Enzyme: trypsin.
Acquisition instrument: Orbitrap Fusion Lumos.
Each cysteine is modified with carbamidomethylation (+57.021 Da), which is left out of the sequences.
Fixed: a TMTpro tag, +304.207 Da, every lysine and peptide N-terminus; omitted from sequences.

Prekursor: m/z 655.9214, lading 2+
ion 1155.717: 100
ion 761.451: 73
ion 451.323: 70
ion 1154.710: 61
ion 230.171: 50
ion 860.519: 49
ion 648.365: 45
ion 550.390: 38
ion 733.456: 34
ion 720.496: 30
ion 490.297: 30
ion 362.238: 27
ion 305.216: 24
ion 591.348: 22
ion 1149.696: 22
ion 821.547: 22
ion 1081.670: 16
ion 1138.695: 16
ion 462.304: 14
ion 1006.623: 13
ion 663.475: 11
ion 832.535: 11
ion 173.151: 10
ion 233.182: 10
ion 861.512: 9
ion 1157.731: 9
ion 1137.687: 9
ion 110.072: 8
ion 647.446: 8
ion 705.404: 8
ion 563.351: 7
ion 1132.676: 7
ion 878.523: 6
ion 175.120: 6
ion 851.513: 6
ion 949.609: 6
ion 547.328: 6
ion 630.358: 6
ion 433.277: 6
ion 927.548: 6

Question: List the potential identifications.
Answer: GQTGLVK
Probability: 0.99

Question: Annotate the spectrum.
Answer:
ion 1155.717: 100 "?"
ion 761.451: 73 "b5"
ion 451.323: 70 "y1"
ion 1154.710: 61 "?"
ion 230.171: 50 "?"
ion 860.519: 49 "b6"
ion 648.365: 45 "b4"
ion 550.390: 38 "y2"
ion 733.456: 34 "a5"
ion 720.496: 30 "y4"
ion 490.297: 30 "b2"
ion 362.238: 27 "b1"
ion 305.216: 24 "tag ion"
ion 591.348: 22 "b3"
ion 1149.696: 22 "?"
ion 821.547: 22 "y5"
ion 1081.670: 16 "?"
ion 1138.695: 16 "?"
ion 462.304: 14 "a2"
ion 1006.623: 13 "?"
ion 663.475: 11 "y3"
ion 832.535: 11 "?"
ion 173.151: 10 "?"
ion 233.182: 10 "?"
ion 861.512: 9 "?"
ion 1157.731: 9 "?"
ion 1137.687: 9 "?"
ion 110.072: 8 "?"
ion 647.446: 8 "?"
ion 705.404: 8 "?"
ion 563.351: 7 "a3"
ion 1132.676: 7 "?"
ion 878.523: 6 "?"
ion 175.120: 6 "?"
ion 851.513: 6 "?"
ion 949.609: 6 "y6"
ion 547.328: 6 "?"
ion 630.358: 6 "b4-H2O"
ion 433.277: 6 "?"
ion 927.548: 6 "?"